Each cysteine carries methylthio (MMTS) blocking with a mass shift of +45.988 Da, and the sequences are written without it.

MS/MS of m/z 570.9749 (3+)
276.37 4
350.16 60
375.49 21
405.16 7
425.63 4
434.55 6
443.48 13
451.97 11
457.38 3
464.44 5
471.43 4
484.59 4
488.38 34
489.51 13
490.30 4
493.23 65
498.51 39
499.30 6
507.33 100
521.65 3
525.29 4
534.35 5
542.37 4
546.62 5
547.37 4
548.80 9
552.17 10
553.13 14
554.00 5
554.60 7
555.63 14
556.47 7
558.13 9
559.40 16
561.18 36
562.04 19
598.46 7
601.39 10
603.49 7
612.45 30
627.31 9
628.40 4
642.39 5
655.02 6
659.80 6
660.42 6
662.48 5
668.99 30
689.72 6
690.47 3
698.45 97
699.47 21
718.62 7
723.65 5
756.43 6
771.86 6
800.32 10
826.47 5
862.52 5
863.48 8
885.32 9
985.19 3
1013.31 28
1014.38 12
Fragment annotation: {"488.38": "y4", "601.39": "y5 +L", "698.45": "y6 +P", "826.47": "y7 +Q", "627.31": "b5", "756.43": "b6 +E", "885.32": "b7 +E", "443.48": "b7^2", "1013.31": "b8 +Q", "507.33": "b8^2", "555.63": "b9^2 +P", "612.45": "b10^2 +L", "668.99": "b11^2 +L", "718.62": "b12^2 +V", "498.51": "b8-18^2", "489.51": "y4 iso1", "628.40": "b5 iso1", "699.47": "y6 iso1", "1014.38": "b8 iso1"}
Candidate peptides:
* TFHLQEEQPLLVTR - near certain, 99%
Precursor mass error: -4.2 ppm
Matched intensity: 52%
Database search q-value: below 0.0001
Protein match: Large ribosomal subunit protein uL24m (BEMITA_LOCUS604, A0A9P0EYN8)
Position in protein: 139-152
Organism: Bemisia tabaci

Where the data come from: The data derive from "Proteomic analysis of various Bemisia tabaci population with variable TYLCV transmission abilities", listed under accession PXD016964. Sample origin: Bemisia tabaci. The sample: material: whole adult insects; medium: cotton seedlings. Proteins were cut into peptides with trypsin. The data come from LTQ Orbitrap Velos. Expect fragment mass errors of up to 0.5 m/z.